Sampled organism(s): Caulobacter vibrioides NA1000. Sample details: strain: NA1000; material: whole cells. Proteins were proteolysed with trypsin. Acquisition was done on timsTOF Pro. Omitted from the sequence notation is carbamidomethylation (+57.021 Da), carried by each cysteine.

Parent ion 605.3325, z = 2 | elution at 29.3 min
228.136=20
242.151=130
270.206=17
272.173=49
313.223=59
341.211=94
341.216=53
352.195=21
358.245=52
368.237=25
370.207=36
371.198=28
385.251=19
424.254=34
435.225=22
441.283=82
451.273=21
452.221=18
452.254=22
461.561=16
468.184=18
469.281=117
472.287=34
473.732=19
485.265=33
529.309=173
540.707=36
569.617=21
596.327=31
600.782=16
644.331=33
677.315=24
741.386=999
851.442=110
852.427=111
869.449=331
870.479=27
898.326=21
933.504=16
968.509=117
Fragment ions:
228.136	VQ internal
242.151	b3
272.173	y2
313.223	a4
341.216	b4
371.198	y7++
385.251	y3
435.225	y8++
441.283	a5
451.273	b5-H2O
452.254	b5-NH3
469.281	b5
472.287	y4
529.309	y5
596.327	parent-H2O++
644.331	y6
741.386	y7
851.442	y8-H2O
852.427	y8-NH3
869.449	y8
968.509	y9
Suggested sequence: AGLVQPDGSIPR
P(correct): 99%
Also possible: none
PTMs: none
Chemical formula: C52H88N16O17
Calculated mass: 1208.6513 Da
Share of listed intensity explained: 82%
Backbone bonds with an ion: 8 of 11
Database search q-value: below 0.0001